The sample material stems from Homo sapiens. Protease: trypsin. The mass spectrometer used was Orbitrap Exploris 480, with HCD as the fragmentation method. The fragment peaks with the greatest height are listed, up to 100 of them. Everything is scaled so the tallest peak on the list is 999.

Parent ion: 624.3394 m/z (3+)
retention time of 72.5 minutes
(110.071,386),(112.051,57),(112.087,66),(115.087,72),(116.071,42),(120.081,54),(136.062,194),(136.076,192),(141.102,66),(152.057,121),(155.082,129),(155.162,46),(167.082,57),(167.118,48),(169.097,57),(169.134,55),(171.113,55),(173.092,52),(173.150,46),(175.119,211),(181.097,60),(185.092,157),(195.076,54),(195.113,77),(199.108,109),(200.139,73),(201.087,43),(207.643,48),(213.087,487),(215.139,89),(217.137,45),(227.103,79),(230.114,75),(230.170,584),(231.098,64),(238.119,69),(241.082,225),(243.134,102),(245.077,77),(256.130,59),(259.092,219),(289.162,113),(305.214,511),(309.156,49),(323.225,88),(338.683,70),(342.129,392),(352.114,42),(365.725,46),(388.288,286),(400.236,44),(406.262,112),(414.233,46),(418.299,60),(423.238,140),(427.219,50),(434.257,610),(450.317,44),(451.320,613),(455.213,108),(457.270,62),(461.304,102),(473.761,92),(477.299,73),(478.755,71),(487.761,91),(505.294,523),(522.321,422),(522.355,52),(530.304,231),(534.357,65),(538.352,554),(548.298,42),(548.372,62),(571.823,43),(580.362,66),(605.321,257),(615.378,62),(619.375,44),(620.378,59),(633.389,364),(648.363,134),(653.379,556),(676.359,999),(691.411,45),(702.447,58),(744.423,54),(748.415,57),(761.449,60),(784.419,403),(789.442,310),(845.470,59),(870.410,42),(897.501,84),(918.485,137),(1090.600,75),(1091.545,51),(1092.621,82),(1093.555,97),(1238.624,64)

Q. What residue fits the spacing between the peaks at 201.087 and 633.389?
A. For a gap of 432.302, the match is lysine (K) with a TMTpro tag, with residue mass 432.302.

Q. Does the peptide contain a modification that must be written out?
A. Yes, the peptide bears a TMTpro tag on K3 and a TMTpro tag on K11.

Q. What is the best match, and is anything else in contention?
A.
1. EAK(tmtpro)PDELMDSK(tmtpro) (confident, 99%)

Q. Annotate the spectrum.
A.
451.32,y1 +K(tmtpro)
538.35,y2 +S
653.38,y3 +D
784.42,y4 +M
897.50,y5 +L
1238.62,y8 +PDE
201.09,b2 +EA
633.39,b3 +K(tmtpro)
365.73,b4²⁺ +P
845.47,b5 +D
423.24,b5²⁺
487.76,b6²⁺ +E
615.38,b3-H2O
414.23,b5-H2O²⁺
478.76,b6-H2O²⁺
173.09,a2
342.13,internal-PDE
455.21,internal-PDEL
305.21,tag ion